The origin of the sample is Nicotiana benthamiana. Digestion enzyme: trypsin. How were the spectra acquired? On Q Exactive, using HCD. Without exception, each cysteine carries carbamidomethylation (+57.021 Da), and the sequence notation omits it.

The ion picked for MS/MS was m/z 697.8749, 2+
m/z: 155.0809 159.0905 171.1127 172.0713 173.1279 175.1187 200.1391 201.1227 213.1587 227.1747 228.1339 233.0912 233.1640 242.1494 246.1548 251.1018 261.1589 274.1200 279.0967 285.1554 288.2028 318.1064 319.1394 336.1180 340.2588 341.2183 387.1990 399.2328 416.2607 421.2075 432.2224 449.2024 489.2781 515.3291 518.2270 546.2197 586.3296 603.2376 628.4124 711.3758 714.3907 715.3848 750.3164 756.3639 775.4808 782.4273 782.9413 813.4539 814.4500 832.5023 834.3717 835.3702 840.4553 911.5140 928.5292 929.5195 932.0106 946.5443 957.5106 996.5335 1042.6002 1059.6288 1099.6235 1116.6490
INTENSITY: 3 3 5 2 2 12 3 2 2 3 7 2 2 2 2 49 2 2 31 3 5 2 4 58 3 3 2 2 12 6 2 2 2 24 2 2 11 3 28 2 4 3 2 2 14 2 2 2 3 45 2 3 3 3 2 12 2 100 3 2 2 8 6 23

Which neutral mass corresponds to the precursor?
1393.735 Da; that is (m/z − 1.00728) times 2.

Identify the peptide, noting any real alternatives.
DYGINGFIVQLR
Confidence: near certain, 99%
Lower-ranked matches: nothing close

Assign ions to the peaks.
* 171.1127 = int GI
* 172.0713 = int NG
* 175.1187 = y1
* 200.1391 = int IN-CO
* 213.1587 = int IV
* 228.1339 = int IN
* 233.1640 = int FI-CO
* 242.1494 = int QL
* 251.1018 = a2
* 261.1589 = int FI
* 279.0967 = b2
* 285.1554 = int GIN
* 288.2028 = y2
* 318.1064 = b3-H2O
* 319.1394 = int NGF
* 336.1180 = b3
* 341.2183 = int IVQ
* 399.2328 = y3-NH3
* 416.2607 = y3
* 421.2075 = a4
* 432.2224 = int INGF
* 449.2024 = b4
* 515.3291 = y4
* 546.2197 = b5-NH3
* 603.2376 = b6-NH3
* 628.4124 = y5
* 775.4808 = y6
* 832.5023 = y7
* 929.5195 = y8-NH3
* 946.5443 = y8
* 1042.6002 = y9-NH3
* 1059.6288 = y9
* 1099.6235 = y10-NH3
* 1116.6490 = y10

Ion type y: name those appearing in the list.
y1, y2, y3, y4, y5, y6, y7, y8, y9 and y10.

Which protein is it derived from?
Acyl-coenzyme A oxidase (LOC104233747, A0A1U7X3Q7, Nicotiana sylvestris), residues 198 to 209; the same sequence is also encoded elsewhere (other genes: 4).

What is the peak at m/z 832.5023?
m/z 832.5023 represents y7, namely the last 7 residues (GFIVQLR), charge 1+.

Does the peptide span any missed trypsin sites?
The peptide contains none.